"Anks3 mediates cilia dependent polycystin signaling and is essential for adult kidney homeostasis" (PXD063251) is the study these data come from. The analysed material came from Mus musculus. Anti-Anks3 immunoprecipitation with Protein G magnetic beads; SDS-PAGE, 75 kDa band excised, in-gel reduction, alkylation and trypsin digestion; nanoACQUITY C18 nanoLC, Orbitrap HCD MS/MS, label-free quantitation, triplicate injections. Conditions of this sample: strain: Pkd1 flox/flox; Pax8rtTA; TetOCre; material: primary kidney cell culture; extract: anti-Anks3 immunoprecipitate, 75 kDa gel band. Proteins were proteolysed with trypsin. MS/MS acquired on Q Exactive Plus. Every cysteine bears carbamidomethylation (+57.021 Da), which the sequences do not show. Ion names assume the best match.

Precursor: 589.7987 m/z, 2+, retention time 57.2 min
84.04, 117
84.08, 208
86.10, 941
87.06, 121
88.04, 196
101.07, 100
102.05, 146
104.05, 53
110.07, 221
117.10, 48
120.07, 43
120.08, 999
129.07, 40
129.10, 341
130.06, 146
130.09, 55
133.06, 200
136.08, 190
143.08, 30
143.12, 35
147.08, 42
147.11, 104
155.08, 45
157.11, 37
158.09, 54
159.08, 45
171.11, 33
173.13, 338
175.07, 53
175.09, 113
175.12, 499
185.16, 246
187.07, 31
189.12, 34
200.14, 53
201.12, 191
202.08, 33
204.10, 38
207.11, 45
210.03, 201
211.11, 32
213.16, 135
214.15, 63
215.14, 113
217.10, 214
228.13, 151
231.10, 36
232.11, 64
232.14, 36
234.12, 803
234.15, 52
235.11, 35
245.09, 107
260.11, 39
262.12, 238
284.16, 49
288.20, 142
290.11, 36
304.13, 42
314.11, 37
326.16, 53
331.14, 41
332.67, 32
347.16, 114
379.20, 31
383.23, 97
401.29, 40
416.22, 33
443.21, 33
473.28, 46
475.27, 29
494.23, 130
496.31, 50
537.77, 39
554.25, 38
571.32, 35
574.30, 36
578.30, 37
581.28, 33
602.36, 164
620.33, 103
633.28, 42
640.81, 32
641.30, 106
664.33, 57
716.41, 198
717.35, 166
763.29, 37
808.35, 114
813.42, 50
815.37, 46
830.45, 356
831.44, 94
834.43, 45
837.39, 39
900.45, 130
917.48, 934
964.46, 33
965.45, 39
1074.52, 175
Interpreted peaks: y1 +R = 175.12, y2 +I = 288.20, y3 +L = 401.29, y5 +SN = 602.36, y6 +N = 716.41, y7 +N = 830.45, y8 +S = 917.48, b2 +NF = 262.12, y1-H2O = 157.11, y1-NH3 = 158.09, y7-NH3 = 813.42, y8-NH3 = 900.45, b2-NH3 = 245.09, b3-H2O = 331.14, a1 = 87.06, a2 = 234.12, precursor-NH3++ = 581.28, int. NL-CO = 200.14, int. SN = 202.08, int. FS-CO = 207.11, int. FS-H2O = 217.10, int. NL = 228.13, int. FS = 235.11, Imm-L/I = 86.10, Imm-F = 120.08
Top hit: NFSNNSNLIR
Conf.: very strong
Modified residues: none; Error: -1.0 ppm; Intensity explained: 50%; Bonds covered: 7 of 9; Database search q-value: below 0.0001